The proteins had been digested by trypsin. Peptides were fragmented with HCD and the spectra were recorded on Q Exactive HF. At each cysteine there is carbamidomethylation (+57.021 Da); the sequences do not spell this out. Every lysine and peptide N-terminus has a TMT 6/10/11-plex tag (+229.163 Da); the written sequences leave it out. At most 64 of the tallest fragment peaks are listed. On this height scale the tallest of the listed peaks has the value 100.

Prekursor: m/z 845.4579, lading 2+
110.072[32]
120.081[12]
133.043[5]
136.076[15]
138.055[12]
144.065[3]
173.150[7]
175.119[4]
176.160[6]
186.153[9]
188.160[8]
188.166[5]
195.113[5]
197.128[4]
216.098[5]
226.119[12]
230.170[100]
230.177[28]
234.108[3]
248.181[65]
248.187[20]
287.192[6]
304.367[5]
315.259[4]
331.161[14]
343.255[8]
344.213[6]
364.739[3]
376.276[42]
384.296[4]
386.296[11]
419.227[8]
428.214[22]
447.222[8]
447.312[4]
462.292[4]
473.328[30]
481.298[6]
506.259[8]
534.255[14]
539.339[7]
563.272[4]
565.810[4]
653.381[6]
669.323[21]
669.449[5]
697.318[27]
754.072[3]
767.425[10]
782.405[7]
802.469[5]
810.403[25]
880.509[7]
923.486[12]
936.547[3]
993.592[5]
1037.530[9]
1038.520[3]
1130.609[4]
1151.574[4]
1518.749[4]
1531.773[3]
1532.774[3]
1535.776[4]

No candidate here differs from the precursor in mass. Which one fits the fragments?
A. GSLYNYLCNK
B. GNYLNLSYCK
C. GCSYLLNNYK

Chosen: C (GCSYLLNNYK). Matched fragment ions of the b and y series: 2 for A, 2 for B and 14 for C.

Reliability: 99%
Peak labels: immonium C(cam) = 133.04, immonium Y = 136.08, cleaved tag = 230.17, b1 = 287.19, y1 = 376.28, a2 = 419.23, b2 = 447.22, a3 = 506.26, b3 = 534.26, y2 = 539.34, y3 = 653.38, a4 = 669.32, b4 = 697.32, y4 = 767.43, a5 = 782.41, b5 = 810.40, y5 = 880.51, b6 = 923.49, y6 = 993.59, b7 = 1037.53, b8 = 1151.57